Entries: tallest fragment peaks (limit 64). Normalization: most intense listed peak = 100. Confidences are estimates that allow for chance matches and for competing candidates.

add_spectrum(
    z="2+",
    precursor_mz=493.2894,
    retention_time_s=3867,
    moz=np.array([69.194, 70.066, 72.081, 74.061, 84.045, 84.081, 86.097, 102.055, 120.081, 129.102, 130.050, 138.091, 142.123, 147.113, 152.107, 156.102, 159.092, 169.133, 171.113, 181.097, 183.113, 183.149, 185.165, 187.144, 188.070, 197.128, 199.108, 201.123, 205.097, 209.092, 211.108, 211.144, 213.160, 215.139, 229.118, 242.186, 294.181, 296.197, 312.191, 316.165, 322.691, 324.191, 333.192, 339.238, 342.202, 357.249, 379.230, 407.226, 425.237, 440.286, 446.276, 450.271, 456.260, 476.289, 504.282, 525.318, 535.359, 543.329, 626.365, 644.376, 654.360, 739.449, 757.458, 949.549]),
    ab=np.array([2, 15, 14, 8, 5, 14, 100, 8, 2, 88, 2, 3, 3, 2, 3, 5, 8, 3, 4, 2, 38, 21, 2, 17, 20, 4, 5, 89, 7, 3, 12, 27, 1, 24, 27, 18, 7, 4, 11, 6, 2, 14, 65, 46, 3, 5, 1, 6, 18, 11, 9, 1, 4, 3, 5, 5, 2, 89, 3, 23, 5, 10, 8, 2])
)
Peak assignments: 86.097 imm(L/I); 201.123 a2; 543.329 y4; 333.192 y2; 339.238 internal-PLK; 229.118 b2; 211.144 internal-PL; 215.139 internal-LT; 644.376 y5; 183.149 internal-PL-CO; 425.237 b4-H2O; 242.186 internal-LK; 187.144 internal-LT-CO; 70.066 imm(P); 324.191 b3-H2O; 84.081 imm(K-NH3); 72.081 imm(V); 211.108 b2-H2O; 440.286 internal-TPLK; 312.191 internal-LTP; 739.449 y6-H2O; 446.276 y3; 102.055 a1; 74.061 imm(T); 159.092 imm(W); 757.458 y6; 205.097 y1; 294.181 internal-LTP-H2O; 316.165 y2-NH3; 525.318 y4-H2O; 84.045 imm(E-H2O); 199.108 internal-TP; 171.113 internal-TP-CO; 197.128 internal-LT-H2O; 626.365 y5-H2O; 342.202 b3; 322.691 y5²⁺; 185.165 internal-VL-CO; 181.097 internal-TP-H2O; 213.160 internal-VL; 379.230 y6²⁺
Peptide call: EVLTPLKW (confidence 99%)
Modifications: none | Molecular formula: C48H76N10O12 | Precursor mass error: -0.2 ppm | Matched intensity: 78% | Cleavages seen: 6 of 7 | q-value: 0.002 | Source protein: Amelogenin, X isoform (AMELX, Q99217) | Residues: 34-41 | Taxon: Homo sapiens | Neutral mass: 984.564 Da

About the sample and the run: organism=Homo sapiens. A protease was not used on the sample before the peptides were measured. The peptides were measured on Q Exactive.